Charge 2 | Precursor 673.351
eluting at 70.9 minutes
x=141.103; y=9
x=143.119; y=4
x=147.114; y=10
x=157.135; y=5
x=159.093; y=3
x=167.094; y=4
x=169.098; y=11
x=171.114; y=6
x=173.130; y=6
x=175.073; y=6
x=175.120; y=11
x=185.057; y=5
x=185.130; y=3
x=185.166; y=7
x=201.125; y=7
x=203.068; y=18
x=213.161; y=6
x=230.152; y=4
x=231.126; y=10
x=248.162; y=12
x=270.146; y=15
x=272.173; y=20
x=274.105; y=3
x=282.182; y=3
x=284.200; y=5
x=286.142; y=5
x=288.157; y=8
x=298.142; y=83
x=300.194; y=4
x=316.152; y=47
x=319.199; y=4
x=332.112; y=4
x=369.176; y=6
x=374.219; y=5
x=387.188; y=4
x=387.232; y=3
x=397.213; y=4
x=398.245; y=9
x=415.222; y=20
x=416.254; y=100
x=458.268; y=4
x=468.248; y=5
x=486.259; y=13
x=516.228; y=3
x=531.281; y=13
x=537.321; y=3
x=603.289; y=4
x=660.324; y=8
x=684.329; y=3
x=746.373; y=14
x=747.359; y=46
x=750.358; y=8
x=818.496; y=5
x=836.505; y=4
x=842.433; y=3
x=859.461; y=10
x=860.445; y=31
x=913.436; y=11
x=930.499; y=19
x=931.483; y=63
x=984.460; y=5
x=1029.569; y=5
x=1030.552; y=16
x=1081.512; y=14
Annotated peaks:
ion	m/z
y1 +K	147.11
y2 +T	248.16
y3 +A	319.20
y4 +P	416.25
y5 +D	531.28
y6 +Q[Deamidated]	660.32
y7 +S	747.36
y8 +I	860.45
y9 +A	931.48
y10 +V	1030.55
b2 +DS	203.07
b3 +L	316.15
b4 +V	415.22
b5 +A	486.26
y2-H2O	230.15
y4-H2O	398.25
y8-H2O	842.43
b2-H2O	185.06
b3-H2O	298.14
b4-H2O	397.21
b5-H2O	468.25
b11-NH3	1081.51
a2	175.07
a3	288.16
a5	458.27
internal PA-CO	141.10
internal VA-CO	143.12
internal AI-CO	157.14
internal PA	169.10
internal VA	171.11
internal SL-CO	173.13
internal AI	185.13
internal LV-CO	185.17
internal SL	201.13
internal LV	213.16
internal PAT	270.15
internal SLV-H2O	282.18
internal LVA	284.20
internal SLV	300.19
internal SQ[Deamidated]D	332.11
Possible peptides:
1) DSLVAISQ[Deamidated]DPATK (99%)
Modifications: deamidation on Q8 | Chemical formula: C57H96N14O23 | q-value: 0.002

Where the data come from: Organism of origin: Bombyx mori. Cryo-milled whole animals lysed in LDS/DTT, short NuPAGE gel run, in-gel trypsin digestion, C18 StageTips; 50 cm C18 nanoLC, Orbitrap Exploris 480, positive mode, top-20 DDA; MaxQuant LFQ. Enzyme: trypsin. Measured on Orbitrap Exploris 480 (HCD).